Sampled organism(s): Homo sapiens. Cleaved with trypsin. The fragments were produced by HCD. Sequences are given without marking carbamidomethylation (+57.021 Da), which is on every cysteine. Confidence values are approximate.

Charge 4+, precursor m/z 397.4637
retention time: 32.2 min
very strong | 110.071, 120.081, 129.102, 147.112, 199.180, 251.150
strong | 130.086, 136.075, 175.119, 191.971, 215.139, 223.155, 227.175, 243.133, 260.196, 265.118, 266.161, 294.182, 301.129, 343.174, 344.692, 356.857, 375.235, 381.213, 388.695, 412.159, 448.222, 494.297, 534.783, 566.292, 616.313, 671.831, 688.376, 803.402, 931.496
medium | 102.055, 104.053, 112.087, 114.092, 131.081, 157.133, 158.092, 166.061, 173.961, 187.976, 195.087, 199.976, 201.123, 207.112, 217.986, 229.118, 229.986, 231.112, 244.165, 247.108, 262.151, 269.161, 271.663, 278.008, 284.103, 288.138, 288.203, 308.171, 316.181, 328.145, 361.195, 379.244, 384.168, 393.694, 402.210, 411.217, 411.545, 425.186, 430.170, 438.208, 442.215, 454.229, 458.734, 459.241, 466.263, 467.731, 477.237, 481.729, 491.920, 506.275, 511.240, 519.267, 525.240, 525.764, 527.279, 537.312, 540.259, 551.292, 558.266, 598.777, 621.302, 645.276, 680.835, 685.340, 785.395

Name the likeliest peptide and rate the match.
LIEYHKN[+0.9840]GHLSFK, probability 0.99

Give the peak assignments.
147.112 y1
294.182 y2
381.213 y3
494.297 y4
316.181 y5^2
688.376 y6
344.692 y6^2
803.402 y7
931.496 y8
534.783 y9^2
356.857 y9^3
616.313 y10^2
680.835 y11^2
454.229 y11^3
491.920 y12^3
227.175 b2
262.151 b6^3
129.102 y1-H2O
130.086 y1-NH3
785.395 y7-H2O
393.694 y7-NH3^2
671.831 y11-H2O^2
199.180 a2
195.087 int GH
201.123 int LS
215.139 int IE-CO
223.155 int HL-CO
243.133 int IE
251.150 int HL
266.161 int HK
301.129 int YH
308.171 int GHL
412.159 int EYH-H2O
430.170 int EYH
438.208 int HKN[+0.9840]G
558.266 int EYHK
102.055 immonium E
110.071 immonium H
120.081 immonium F
136.075 immonium Y

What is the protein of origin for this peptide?
Glucosamine-6-phosphate deaminase 2 (GNPDA2, Q8TDQ7), residues 52 to 64.

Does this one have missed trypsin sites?
Cleavage did not occur after K6; the total is 1.